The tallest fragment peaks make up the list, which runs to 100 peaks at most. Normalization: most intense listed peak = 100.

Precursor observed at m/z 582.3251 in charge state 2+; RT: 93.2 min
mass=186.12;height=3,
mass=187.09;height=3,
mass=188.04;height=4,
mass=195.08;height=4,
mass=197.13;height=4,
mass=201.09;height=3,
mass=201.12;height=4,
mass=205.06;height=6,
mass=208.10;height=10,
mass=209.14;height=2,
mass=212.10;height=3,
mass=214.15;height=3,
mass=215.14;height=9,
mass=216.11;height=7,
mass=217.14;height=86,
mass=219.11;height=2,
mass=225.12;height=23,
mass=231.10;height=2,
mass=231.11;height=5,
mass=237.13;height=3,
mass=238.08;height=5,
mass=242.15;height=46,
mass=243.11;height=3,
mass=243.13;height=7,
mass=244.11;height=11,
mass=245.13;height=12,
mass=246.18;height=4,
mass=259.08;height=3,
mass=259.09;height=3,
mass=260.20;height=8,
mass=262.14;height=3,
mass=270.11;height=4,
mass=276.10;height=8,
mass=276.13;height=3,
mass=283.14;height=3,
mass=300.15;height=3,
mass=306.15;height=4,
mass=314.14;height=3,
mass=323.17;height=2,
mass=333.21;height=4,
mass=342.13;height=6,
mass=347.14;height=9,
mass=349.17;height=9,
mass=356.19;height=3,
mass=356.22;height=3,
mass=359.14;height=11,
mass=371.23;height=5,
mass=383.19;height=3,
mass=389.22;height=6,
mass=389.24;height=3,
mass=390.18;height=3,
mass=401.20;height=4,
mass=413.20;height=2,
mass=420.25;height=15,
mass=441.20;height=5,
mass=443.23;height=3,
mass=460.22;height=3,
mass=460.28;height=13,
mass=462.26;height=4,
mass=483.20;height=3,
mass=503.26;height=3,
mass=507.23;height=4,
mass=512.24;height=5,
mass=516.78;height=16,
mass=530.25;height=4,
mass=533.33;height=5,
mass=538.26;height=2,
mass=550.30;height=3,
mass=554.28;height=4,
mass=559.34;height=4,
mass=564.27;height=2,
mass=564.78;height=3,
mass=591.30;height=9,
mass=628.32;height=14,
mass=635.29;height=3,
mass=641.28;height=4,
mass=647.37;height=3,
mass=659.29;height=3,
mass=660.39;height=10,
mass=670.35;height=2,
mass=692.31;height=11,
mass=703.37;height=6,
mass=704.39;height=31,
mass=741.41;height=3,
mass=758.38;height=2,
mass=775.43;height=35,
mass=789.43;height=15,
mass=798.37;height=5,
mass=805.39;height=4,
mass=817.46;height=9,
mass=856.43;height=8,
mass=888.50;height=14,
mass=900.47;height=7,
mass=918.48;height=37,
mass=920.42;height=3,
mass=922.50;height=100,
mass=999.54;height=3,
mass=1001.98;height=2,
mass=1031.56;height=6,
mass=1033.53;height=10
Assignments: 922.50 y9, 242.15 b2, 918.48 b9, 775.43 y8, 704.39 y7, 225.12 b2-NH3, 516.78 y10-H2O²⁺, 420.25 y4, 1033.53 y10-NH3, 389.22 b3, 533.33 y5, 201.12 internal IS, 333.21 y3, 246.18 y2, 356.19 internal AGNI, 214.15 a2, 647.37 y6, 443.23 b4-NH3, 390.18 internal FAGN, 243.11 internal AGN, 276.13 internal QF, 219.11 internal FA
Assignment: LQFAGNISSVK - firm
Modified residues: none | Monoisotopic mass: 1162.6346 Da | Backbone bonds with an ion: 8 of 10 | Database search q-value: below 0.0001 | Organism: Chlorobaculum tepidum | Order taken from the database: L1-Q2, V10-K11
Probable second peptide in the scan: M[Oxidation]QALIEISDK, charge 2, m/z 582.30; its peaks: 262.14 y2, 276.10 b2, 347.14 b3, 349.17 y3, 460.22 b4, 462.26 y4, 591.30 y5, 817.46 y7, 888.50 y8

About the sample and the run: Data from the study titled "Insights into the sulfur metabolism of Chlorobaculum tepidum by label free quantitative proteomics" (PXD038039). Species sampled: Chlorobaculum tepidum TLS. Experimental condition: material: whole cell lysate; time: 20 hours post incubation. enzyme=trypsin. How were the ions fragmented? By HCD.